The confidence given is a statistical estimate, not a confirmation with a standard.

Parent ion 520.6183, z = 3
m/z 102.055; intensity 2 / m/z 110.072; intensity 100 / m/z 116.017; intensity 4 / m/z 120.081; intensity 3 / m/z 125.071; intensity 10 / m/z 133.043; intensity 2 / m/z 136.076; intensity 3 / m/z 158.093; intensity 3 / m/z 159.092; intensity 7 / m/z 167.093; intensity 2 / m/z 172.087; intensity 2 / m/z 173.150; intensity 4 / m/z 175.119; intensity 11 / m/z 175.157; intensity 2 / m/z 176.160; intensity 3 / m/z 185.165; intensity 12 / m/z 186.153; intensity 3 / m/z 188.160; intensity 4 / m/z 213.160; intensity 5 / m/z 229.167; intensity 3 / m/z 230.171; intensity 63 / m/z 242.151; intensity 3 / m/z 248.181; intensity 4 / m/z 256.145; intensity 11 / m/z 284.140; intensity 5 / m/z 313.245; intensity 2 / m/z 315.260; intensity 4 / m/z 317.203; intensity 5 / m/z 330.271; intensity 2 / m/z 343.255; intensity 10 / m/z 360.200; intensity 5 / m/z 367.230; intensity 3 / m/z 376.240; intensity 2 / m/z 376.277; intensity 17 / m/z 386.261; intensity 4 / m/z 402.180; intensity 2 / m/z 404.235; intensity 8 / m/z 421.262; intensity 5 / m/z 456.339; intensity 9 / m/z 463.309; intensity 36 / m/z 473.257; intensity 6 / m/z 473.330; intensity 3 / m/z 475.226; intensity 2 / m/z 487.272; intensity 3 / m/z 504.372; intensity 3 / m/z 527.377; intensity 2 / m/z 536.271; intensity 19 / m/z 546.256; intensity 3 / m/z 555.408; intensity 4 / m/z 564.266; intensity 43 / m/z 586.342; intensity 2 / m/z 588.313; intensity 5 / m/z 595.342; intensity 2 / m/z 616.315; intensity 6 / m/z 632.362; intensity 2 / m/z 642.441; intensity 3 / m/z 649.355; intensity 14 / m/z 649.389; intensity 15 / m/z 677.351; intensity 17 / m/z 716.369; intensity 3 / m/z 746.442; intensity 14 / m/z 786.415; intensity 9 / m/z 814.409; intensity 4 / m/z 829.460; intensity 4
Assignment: (+229.16)-SSC(+57.02)LHPWSK(+229.16) 99%
Elemental formula: C64[13C]8H112N16[15N]2O18S; Calculated mass: 1558.8332 Da; Precursor error: -0.1 ppm; Explained intensity: 69%; Cleavages seen: 8 of 8; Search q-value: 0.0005; Protein match: Mediator of RNA polymerase II transcription subunit 13 (MED13, Q9UHV7); Protein's organism: Homo sapiens; Neutral mass: 1558.833 Da; Order taken from the database: none
Marked peaks:
- y1, 376.28
- y2, 463.31
- y3, 649.39
- y4, 746.44
- b1, 317.20
- b2, 404.24
- b3, 564.27
- b4, 677.35
- b5, 814.41
- y3-NH3, 632.36
- b3-H2O, 546.26
- a2, 376.24
- a3, 536.27
- a4, 649.36
- a5, 786.42
- PW-CO internal, 256.15
- PW internal, 284.14
- immonium H, 110.07
- immonium C(cam), 133.04
- immonium W, 159.09
- whole tag, 230.17

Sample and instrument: Organism of origin: Homo sapiens. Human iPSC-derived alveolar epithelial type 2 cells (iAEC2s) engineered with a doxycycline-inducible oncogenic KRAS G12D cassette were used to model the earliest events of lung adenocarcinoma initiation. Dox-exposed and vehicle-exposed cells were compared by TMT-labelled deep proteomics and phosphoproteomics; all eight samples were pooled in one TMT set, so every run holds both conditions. Experimental condition: strain: iPSC line with NKX2-1 GFP and SFTPC tdTomato reporters; material: iPSC-derived alveolar epithelial type 2 cells; genotype: doxycycline-inducible KRAS G12D in AAVS1; extract: whole proteome; tmt mix: doxycycline vs vehicle. Digestion: trypsin. Acquisition was done on Q Exactive HF-X. The peak lists were processed by MaxQuant, which moves fragments of known charge to their 1+ m/z.